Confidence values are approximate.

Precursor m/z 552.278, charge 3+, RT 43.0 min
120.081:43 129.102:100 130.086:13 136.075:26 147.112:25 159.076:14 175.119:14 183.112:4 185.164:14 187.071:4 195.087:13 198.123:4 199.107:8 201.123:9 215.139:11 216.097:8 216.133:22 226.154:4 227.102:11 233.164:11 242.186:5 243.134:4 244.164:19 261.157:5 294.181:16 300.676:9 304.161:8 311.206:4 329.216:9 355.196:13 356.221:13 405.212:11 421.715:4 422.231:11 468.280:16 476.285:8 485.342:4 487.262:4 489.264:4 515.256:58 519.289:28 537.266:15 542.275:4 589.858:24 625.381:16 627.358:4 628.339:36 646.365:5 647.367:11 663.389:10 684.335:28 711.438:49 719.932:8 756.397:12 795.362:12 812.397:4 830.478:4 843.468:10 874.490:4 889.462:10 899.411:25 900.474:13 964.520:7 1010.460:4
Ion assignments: 147.112 -> y1, 294.181 -> y2, 537.266 -> y4, 684.335 -> y5, 812.397 -> y6, 515.256 -> b4, 628.339 -> b5, 756.397 -> b6, 129.102 -> y1-H2O, 130.086 -> y1-NH3, 405.212 -> y3-NH3, 795.362 -> y6-NH3, 1010.460 -> y8-NH3, 487.262 -> a4, 120.081 -> imm. F
Peptide: TRQELQSQFDQFK
ID confidence: 99%
Modified residues: none
Backbone bonds with an ion: 8 of 12
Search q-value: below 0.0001
Order taken from the database: T1-E4, D10-Q11
Probable second peptide in the scan: SKLFPEKLPELKPK, 3+, precursor 552.00. Ions: 216.133 -> b2, 244.164 -> y2, 329.216 -> b3, 476.285 -> b4, 485.342 -> y4, 711.438 -> y6, 830.478 -> b7

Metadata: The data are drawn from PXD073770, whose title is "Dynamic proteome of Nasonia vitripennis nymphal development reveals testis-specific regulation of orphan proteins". Sample organism: Nasonia vitripennis. Proteomic profiling of heads, legs and testes of Nasonia vitripennis males across four successive pupal stages (white, red-eyed white, bicolor, black nymph), with a focus on testis differentiation. Each tissue and stage was sampled as three independent pools of 64 wasps. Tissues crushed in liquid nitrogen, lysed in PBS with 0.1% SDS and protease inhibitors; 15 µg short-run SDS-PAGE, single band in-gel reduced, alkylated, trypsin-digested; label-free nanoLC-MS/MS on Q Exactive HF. Proteins were cut into peptides with trypsin. Run on Q Exactive HF.